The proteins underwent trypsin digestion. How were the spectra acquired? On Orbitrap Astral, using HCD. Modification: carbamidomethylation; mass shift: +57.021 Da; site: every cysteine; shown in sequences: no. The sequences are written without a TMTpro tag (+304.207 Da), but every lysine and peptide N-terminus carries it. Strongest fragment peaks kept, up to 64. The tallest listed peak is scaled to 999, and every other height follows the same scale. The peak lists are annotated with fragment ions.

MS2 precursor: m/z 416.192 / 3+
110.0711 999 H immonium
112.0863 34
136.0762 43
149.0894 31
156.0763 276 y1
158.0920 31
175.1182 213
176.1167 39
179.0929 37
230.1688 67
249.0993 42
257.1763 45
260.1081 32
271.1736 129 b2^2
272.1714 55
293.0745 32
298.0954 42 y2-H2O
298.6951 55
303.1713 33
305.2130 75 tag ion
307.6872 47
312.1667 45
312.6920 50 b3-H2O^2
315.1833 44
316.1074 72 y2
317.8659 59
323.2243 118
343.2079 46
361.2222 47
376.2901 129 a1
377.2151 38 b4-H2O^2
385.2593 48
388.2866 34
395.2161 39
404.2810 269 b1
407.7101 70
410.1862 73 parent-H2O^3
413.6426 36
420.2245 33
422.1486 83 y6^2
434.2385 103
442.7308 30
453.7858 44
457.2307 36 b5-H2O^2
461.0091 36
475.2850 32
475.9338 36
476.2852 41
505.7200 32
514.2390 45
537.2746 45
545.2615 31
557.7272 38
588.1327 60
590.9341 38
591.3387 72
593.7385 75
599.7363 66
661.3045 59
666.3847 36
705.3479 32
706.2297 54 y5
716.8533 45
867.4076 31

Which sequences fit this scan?
VHTECCH [very likely, 85%]; or something unlisted [long shot, 15%]